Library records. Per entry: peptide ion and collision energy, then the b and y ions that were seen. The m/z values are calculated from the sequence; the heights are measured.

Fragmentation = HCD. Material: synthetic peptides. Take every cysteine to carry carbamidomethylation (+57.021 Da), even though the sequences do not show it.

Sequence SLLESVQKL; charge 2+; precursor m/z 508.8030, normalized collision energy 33
BEGIN PEAKS
(132.10,4) y1+
(201.12,100) b2+
(260.20,44) y2+
(314.21,16) b3+
(388.26,22) y3+
(408.74,3) y7++
(443.25,6) b4+
(487.32,9) y4+
(530.28,2) b5+
(574.36,46) y5+
(703.40,42) y6+
(816.48,52) y7+
END PEAKS

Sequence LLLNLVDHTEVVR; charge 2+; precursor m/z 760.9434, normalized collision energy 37
BEGIN PEAKS
(175.12,24) y1+
(227.18,97) b2+
(274.19,11) y2+
(340.26,15) b3+
(373.26,12) y3+
(428.22,13) y7++
(454.30,11) b4+
(477.75,15) y8++
(534.30,14) y9++
(603.35,21) y5+
(704.40,13) y12++
(740.40,100) y6+
(855.43,75) y7+
(954.50,59) y8+
(1067.58,24) y9+
(1181.63,53) y10+
(1294.71,31) y11+
END PEAKS

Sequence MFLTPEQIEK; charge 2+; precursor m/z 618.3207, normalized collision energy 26
BEGIN PEAKS
(147.11,4) y1+
(276.16,3) y2+
(279.12,73) b2+
(372.20,11) y6++
(389.24,2) y3+
(392.20,24) b3+
(422.72,3) y7++
(493.25,17) b4+
(517.30,4) y4+
(552.80,1) y9++
(646.34,2) y5+
(743.39,100) y6+
(844.44,65) y7+
(957.53,76) y8+
(1104.59,15) y9+
END PEAKS

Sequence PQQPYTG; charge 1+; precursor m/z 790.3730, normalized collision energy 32
BEGIN PEAKS
(177.09,5) y2+
(226.12,83) b2+
(340.15,7) y3+
(354.18,100) b3+
(437.20,25) y4+
(565.26,5) y5+
END PEAKS

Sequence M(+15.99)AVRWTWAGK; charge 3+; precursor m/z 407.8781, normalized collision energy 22
BEGIN PEAKS
(147.11,12) y1+
(204.13,18) y2+
(219.08,11) b2+
(231.13,7) y4++
(237.63,4) b4++
(275.17,39) y3+
(281.65,4) y5++
(318.15,4) b3+
(330.67,4) b5++
(381.19,7) b6++
(452.74,30) y7++
(461.25,49) y4+
(474.25,5) b4+
(502.28,100) y8++
(537.80,96) y9++
(562.30,9) y5+
(660.33,4) b5+
(748.38,4) y6+
(761.38,5) b6+
END PEAKS

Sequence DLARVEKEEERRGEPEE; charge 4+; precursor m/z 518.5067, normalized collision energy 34
BEGIN PEAKS
(148.06,16) y1+
(228.63,1) b4++
(229.12,7) b2+
(374.16,4) y3+
(436.71,5) y7++
(456.26,4) b4+
(463.22,1) y11+++
(501.24,10) y8++
(565.76,4) y9++
(566.62,6) b14+++
(591.29,5) y14+++
(598.97,2) b15+++
(614.97,100) y15+++
(630.28,7) y10++
(641.99,10) b16+++
(652.66,8) y16+++
(684.37,2) b6+
(694.33,5) y11++
(758.85,1) y12++
(808.38,1) y13++
END PEAKS

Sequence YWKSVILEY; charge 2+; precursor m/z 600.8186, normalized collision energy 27
BEGIN PEAKS
(182.08,100) y1+
(311.12,22) y2+
(350.15,22) b2+
(424.21,11) y3+
(478.24,5) b3+
(510.28,5) b8++
(636.36,6) y5+
(664.35,14) b5+
(777.43,64) b6+
(851.49,42) y7+
(890.51,59) b7+
(1019.56,44) b8+
(1037.57,9) y8+
END PEAKS